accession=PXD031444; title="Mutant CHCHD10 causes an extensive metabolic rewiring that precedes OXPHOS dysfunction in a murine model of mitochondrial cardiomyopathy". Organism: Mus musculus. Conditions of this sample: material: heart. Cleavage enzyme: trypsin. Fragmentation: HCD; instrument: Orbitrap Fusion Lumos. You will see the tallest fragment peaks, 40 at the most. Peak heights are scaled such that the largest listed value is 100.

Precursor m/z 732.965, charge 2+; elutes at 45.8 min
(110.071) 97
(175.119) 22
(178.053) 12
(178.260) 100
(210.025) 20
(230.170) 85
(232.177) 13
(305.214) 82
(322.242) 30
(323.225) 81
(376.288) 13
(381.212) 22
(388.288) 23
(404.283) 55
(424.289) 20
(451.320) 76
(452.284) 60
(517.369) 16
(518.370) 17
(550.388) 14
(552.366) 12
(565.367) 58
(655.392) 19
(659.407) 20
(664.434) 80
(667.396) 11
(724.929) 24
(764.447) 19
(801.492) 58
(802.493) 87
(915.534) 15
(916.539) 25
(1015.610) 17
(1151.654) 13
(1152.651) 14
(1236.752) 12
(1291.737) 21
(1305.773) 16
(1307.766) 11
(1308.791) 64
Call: (+304.21)-FLVHNVK(+304.21)
Estimated confidence: firm, 99%
Modified residues: a TMTpro tag on the N-terminus and a TMTpro tag on K7 | Explained intensity: 39% | Bond coverage: 6 of 6 | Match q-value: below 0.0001 | Taxon: Mus musculus | Precursor neutral mass: 1463.915 Da
Fragment annotation:
  110.071 imm. H
  305.214 tag ion
  424.289 a1
  451.320 y1
  452.284 b1
  550.388 y2
  565.367 b2
  664.434 b3
  801.492 b4
  915.534 b5